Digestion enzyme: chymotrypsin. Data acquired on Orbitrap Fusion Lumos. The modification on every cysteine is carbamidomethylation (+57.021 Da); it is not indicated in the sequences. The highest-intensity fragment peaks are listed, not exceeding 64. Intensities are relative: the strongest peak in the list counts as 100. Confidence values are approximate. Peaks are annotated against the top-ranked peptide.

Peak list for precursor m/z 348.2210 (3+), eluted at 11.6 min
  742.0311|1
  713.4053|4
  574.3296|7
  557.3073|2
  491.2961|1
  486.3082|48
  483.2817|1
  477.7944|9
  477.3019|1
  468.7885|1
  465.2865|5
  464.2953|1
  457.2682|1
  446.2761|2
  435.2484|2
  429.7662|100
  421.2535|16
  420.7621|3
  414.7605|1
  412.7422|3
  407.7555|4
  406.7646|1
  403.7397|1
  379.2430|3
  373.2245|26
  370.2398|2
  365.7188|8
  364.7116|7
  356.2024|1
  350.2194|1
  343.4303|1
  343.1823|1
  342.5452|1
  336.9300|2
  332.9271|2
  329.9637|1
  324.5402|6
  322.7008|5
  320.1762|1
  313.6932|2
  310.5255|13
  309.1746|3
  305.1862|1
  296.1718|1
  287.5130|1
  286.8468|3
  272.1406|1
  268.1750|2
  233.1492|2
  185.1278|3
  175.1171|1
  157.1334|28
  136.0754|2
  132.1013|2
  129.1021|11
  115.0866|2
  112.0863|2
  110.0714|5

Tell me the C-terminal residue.
L/I, leucine or isoleucine.

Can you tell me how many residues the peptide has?
The peptide is 9 residues long.

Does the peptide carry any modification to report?
None.

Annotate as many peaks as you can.
y1 132.1013, y2 233.1492, y4 446.2761, y5 574.3296, y6²⁺ 365.7188, y7²⁺ 429.7662, y7³⁺ 286.8468, y8²⁺ 486.3082, y8³⁺ 324.5402, b2 185.1278, y5-NH3 557.3073, y6-NH3 713.4053, y7-H2O²⁺ 420.7621, y7-NH3²⁺ 421.2535, y8-H2O²⁺ 477.3019, y8-NH3²⁺ 477.7944, a2 157.1334, parent-NH3³⁺ 342.5452, imm(R-NH3) 112.0863

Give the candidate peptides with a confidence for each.
ALKRQGRTL [confident]